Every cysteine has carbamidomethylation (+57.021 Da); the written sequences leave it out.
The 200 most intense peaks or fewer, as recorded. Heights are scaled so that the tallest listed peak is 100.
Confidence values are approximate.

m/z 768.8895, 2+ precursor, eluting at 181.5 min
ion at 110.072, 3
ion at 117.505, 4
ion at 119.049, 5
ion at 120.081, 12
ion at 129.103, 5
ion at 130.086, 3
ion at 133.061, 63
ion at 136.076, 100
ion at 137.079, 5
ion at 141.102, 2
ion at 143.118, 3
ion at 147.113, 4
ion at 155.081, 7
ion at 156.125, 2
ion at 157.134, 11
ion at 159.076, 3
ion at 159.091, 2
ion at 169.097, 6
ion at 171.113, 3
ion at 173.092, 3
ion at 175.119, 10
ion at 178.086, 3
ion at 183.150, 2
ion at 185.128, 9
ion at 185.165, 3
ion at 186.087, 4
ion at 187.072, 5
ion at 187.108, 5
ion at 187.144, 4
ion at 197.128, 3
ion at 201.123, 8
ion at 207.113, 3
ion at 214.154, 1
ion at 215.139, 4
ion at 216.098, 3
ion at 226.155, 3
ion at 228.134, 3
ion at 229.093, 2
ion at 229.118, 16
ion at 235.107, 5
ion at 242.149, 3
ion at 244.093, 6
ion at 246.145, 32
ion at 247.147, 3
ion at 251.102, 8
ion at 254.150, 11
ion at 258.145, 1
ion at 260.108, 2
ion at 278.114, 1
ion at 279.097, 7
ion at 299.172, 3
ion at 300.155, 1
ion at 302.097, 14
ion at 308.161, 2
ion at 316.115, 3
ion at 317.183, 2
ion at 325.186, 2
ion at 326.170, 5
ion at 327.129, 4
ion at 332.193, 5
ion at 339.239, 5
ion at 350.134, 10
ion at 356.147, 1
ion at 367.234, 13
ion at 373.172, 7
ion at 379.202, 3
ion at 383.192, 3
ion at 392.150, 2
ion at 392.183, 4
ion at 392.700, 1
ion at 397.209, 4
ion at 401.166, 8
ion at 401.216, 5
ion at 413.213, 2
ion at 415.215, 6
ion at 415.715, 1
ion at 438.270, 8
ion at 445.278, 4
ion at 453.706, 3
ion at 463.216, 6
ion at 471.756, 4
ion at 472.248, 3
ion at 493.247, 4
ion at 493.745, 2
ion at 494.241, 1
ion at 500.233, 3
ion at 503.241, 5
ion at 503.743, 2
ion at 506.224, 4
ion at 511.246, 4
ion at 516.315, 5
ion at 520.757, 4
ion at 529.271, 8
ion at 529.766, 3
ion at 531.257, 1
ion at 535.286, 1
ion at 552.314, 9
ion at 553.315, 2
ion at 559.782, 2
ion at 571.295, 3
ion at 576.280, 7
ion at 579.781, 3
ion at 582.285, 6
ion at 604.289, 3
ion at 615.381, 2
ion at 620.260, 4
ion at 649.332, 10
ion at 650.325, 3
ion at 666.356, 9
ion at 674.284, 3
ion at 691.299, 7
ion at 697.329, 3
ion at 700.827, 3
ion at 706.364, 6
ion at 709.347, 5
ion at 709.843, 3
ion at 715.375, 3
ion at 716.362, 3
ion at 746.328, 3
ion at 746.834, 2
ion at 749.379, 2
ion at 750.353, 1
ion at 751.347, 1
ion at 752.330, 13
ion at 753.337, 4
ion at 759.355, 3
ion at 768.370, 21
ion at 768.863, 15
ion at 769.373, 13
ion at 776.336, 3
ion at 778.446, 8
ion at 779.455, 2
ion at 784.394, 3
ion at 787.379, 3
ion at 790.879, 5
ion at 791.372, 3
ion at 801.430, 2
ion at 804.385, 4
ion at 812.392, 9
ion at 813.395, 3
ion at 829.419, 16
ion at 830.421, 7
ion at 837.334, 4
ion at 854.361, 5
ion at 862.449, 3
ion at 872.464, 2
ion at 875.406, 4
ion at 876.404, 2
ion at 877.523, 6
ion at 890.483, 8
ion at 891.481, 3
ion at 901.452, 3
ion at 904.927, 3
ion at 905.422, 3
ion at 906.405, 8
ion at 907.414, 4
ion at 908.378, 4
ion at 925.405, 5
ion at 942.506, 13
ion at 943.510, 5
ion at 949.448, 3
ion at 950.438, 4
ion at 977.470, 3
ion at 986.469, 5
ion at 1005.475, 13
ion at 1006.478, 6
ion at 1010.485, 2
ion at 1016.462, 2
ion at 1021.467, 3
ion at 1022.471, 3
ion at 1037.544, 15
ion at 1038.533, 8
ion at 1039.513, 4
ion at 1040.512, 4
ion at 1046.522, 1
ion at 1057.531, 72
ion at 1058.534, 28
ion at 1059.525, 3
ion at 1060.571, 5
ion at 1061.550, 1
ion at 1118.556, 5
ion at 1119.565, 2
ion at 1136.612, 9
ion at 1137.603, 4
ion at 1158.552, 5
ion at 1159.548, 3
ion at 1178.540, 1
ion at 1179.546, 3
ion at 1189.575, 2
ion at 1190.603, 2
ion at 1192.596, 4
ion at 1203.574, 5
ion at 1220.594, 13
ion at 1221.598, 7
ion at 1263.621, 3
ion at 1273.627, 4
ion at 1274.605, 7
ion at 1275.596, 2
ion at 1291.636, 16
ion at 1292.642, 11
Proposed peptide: GEDVVCVYVAIGQK, 99%
Modified residues: only the fixed ones
Molecular formula: C67H109N17O22S
Monoisotopic mass: 1535.7654 Da
Mass error: -0.6 ppm
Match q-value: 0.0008
Peak identities: y1 (147.113); y3 (332.193); y4 (445.278); y5 (516.315); y6 (615.381); y7 (778.446); y8 (877.523); y9 (1037.544); y10 (1136.612); b2 (187.072); b3 (302.097); b4 (401.166); b5 (500.233); b9 (1021.467); y1-H2O (129.103); y1-NH3 (130.086); y2-NH3 (258.145); a2 (159.076); a4 (373.172); internal AIG (242.149); internal IGQ (299.172); immonium Y (136.076); immonium Y 13C (137.079); y7 13C (779.455); b9 13C (1022.471)

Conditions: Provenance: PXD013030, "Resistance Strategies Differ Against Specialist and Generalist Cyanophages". Experimental condition: organism: Synechococcus; treatment: cyanophage infection. The sample was digested using trypsin. Setup: Q Exactive, HCD.